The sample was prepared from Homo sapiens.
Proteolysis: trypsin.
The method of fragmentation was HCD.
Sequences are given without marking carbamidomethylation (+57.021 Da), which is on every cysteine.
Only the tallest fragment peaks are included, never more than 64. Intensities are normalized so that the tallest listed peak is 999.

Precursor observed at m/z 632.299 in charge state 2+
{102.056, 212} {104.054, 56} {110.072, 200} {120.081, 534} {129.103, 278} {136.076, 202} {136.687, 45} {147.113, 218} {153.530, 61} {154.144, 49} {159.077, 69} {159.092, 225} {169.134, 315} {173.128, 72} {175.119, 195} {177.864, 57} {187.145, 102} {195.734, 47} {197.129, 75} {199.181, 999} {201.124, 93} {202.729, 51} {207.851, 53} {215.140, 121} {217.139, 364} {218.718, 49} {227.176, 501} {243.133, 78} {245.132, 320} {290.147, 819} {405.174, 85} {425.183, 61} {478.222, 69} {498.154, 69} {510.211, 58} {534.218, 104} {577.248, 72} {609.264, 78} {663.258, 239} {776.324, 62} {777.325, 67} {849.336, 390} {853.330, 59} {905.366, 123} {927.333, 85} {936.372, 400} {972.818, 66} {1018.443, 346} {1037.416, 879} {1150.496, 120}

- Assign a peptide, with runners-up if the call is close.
  - ILTSWEEN(deam)DR (very high, 99%)

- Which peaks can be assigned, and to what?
  175.119: y1
290.147: y2
405.174: y3
534.218: y4
663.258: y5
849.336: y6
936.372: y7
1037.416: y8
1150.496: y9
227.176: b2
510.211: y8-H2O^2+
199.181: a2
187.145: int. LT-CO
197.129: int. LT-H2O
215.140: int. LT
102.056: immonium E
159.092: immonium W

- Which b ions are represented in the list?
  b2.

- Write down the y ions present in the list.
  y1, y2, y3, y4, y5, y6, y7, y8 and y9.

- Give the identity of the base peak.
  m/z: 199.181 | Ion: a2 | Description: the first 2 residues (IL), charge 1+, minus CO